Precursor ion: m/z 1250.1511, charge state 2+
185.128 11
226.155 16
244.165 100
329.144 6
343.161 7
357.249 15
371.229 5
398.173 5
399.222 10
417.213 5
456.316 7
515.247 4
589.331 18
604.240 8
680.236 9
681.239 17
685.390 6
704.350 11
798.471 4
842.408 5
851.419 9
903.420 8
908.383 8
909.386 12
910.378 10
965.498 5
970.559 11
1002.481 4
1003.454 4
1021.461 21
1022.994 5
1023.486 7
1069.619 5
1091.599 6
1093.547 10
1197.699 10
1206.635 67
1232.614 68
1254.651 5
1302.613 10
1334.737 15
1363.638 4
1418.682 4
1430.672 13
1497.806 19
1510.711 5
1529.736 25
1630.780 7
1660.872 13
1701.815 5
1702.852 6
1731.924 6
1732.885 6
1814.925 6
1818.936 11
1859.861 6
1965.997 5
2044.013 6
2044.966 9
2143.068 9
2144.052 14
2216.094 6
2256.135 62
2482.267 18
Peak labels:
185.128	b2
226.155	y2-H2O
244.165	y2
329.144	internal-NDV
343.161	internal-LND
357.249	y3
371.229	b4
398.173	internal-SYF
456.316	y4
685.390	y6
798.471	y7
842.408	b15-H2O^2
851.419	b15^2
970.559	y9
1002.481	b9
1069.619	y10
1197.699	y11
1302.613	b11
1334.737	y12
1430.672	b12
1497.806	y13
1529.736	b13
1630.780	b14
1660.872	y14
1701.815	b15
1731.924	y15
1814.925	b16
1818.936	y16
1965.997	y17
2044.013	b18
2143.068	b19
2216.094	y19
2256.135	b20
Ranking: {"IAVSYFSAYYHQVTALNDVIPK": 0.99}
Modified residues: none
Chemical formula: C118H175N27O33
Theoretical neutral mass: 2498.2846 Da
Precursor error: +1.2 ppm
Matched intensity: 53%
Taxon: Nematostella vectensis
Order not shown by the fragments: I1-A2, N17-D18, P21-K22

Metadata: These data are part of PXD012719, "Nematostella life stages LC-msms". Derived from Nematostella vectensis. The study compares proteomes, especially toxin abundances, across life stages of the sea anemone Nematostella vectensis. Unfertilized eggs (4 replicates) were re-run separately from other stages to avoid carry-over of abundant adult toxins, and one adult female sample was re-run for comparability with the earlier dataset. For digestion, trypsin was used. MS used: Q Exactive. These are deconvoluted peaks, so an ion of higher charge, the precursor included, can appear at its 1+ m/z.